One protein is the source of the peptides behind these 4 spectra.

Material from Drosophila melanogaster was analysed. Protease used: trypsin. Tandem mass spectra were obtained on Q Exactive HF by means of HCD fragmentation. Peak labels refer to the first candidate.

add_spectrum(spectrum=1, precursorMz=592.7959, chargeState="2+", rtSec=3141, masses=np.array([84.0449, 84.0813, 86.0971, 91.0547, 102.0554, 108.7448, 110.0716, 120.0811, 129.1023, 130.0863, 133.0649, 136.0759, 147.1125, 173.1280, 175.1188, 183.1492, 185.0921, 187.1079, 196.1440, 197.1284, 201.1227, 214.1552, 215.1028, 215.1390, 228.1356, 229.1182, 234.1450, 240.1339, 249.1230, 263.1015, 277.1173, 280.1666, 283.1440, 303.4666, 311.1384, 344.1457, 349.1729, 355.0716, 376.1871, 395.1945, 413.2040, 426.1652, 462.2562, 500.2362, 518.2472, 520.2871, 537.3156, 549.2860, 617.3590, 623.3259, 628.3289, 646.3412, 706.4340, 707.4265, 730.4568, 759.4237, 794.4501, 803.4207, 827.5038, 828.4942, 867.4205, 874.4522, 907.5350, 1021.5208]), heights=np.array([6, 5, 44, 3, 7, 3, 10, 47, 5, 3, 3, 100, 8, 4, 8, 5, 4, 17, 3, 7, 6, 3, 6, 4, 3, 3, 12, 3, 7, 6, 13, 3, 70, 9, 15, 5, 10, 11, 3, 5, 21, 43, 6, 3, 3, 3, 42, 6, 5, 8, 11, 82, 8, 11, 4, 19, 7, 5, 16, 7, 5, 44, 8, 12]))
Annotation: 147.1125 y1+ +K | 234.1450 y2+ +S | 349.1729 y3+ +D | 462.2562 y4+ +I | 549.2860 y5+ +S | 646.3412 y6+ +P | 759.4237 y7+ +L | 874.4522 y8+ +D | 1021.5208 y9+ +F | 311.1384 b2+ +YF | 426.1652 b3+ +D | 129.1023 y1-H2O+ | 130.0863 y1-NH3+ | 628.3289 y6-H2O+ | 283.1440 a2+ | 173.1280 internal SI-CO | 185.0921 internal PS | 201.1227 internal SI | 229.1182 internal DL | 263.1015 internal FD | 376.1871 internal FDL | 413.2040 internal DLPS | 500.2362 internal PSIDS | 84.0813 imm. K-NH3 | 86.0971 imm. L/I | 120.0811 imm. F | 136.0759 imm. Y
Candidate: YFDLPSIDSK - very strong

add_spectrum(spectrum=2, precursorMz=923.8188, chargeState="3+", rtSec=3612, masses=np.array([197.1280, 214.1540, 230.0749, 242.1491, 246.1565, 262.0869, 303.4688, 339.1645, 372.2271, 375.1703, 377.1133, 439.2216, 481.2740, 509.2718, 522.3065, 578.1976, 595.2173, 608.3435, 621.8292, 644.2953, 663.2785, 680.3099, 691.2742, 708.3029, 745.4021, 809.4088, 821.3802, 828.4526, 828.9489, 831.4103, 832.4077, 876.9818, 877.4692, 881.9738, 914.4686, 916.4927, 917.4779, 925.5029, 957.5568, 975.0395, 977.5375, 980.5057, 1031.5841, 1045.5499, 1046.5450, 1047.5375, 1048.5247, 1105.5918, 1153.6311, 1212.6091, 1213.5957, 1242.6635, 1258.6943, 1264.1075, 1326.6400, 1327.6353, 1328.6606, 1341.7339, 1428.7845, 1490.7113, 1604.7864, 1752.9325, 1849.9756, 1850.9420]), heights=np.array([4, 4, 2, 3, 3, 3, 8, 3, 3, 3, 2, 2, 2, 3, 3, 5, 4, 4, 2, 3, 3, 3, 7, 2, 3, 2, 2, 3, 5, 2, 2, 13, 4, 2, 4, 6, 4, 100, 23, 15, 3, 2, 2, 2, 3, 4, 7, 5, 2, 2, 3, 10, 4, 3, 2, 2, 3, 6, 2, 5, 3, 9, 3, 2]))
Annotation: 246.1565 y2+ +AR | 522.3065 y4+ +YL | 977.5375 y8+ | 1105.5918 y9+ +Q | 1242.6635 y10+ +H | 621.8292 y10++ | 1341.7339 y11+ +V | 828.4526 y15++ | 1752.9325 y16+ +P | 876.9818 y16++ | 1849.9756 y17+ +P | 925.5029 y17++ | 975.0395 y18++ +V | 1031.5841 y19++ +I | 595.2173 b5+ | 708.3029 b6+ +L | 821.3802 b7+ +I | 916.4927 y17-H2O++ | 578.1976 b5-NH3+ | 691.2742 b6-NH3+ | 680.3099 a6+ | 197.1280 internal VP | 262.0869 internal NM[+15.9949] | 339.1645 internal PPGS | 375.1703 internal NM[+15.9949]L | 377.1133 internal DNM[+15.9949] | 509.2718 internal PPGSGI | 828.9489 y15++ isotope
Candidate: AFDNM[+15.9949]LIVPPGSGIVHQVNLEYLAR - very strong

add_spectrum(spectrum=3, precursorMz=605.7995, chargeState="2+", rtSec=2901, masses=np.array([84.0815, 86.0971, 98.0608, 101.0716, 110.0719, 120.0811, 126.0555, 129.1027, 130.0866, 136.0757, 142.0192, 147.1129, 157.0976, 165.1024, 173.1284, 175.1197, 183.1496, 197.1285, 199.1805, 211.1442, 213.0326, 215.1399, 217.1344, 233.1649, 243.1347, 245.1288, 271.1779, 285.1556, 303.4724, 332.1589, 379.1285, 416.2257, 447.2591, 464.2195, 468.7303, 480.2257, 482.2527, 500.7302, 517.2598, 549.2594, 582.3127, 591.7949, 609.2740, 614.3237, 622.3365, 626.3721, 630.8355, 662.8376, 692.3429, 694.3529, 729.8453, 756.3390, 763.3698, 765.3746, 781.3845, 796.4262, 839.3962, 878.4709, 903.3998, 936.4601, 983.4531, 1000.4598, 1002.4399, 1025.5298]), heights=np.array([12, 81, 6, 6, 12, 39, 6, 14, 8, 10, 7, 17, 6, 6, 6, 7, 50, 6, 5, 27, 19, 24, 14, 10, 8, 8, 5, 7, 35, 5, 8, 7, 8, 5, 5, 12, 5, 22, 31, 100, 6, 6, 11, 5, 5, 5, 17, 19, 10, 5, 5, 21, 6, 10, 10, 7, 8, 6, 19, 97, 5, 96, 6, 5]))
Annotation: 175.1197 y1+ +R | 480.2257 y4+ +GM[+15.9949]T | 609.2740 y5+ +E | 756.3390 y6+ +F | 903.3998 y7+ +F | 1000.4598 y8+ +P | 500.7302 y8++ | 549.2594 y9++ +P | 211.1442 b2+ +LP | 416.2257 y4-CH4SO+ | 692.3429 y6-CH4SO+ | 936.4601 y8-CH4SO+ | 517.2598 y9-CH4SO++ | 183.1496 a2+ | 217.1344 internal PF-CO | 245.1288 internal PF | 86.0971 imm. L/I | 120.0811 imm. F
Candidate: LPPFFEGM[+15.9949]TR - very strong

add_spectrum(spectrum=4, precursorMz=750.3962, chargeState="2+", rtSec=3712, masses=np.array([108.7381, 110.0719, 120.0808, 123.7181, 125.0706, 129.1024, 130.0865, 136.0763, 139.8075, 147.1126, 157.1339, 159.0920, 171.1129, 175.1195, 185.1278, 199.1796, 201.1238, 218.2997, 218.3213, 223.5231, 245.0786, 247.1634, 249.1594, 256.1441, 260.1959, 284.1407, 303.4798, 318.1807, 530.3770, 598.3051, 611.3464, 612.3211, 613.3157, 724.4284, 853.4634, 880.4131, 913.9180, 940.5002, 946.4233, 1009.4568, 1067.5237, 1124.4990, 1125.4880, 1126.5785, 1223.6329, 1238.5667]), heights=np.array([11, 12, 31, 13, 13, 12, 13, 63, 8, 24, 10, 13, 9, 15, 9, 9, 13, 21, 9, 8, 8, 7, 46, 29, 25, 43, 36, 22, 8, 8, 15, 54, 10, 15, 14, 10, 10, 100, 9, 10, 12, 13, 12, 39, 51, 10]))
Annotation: 147.1126 y1+ +K | 260.1959 y2+ +I | 611.3464 y5+ +STY | 724.4284 y6+ +I | 853.4634 y7+ +E | 940.5002 y8+ +S | 1126.5785 y9+ +W | 1223.6329 y10+ +P | 612.3211 y10++ | 129.1024 y1-H2O+ | 130.0865 y1-NH3+ | 249.1594 a2+ | 201.1238 internal IS | 256.1441 internal PW-CO | 284.1407 internal PW | 136.0763 imm. Y | 159.0920 imm. W
Candidate: LYPWSEISTYIK - very strong

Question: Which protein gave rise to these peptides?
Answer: Cytoplasmic aconitate hydratase (Irp-1A, Q9NFX3).

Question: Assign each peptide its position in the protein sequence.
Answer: YFDLPSIDSK (25-34), AFDNMLIVPPGSGIVHQVNLEYLAR (169-193), LYPWSEISTYIK (646-657), LPPFFEGMTR (658-667).

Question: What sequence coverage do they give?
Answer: 57/902 residues (6%).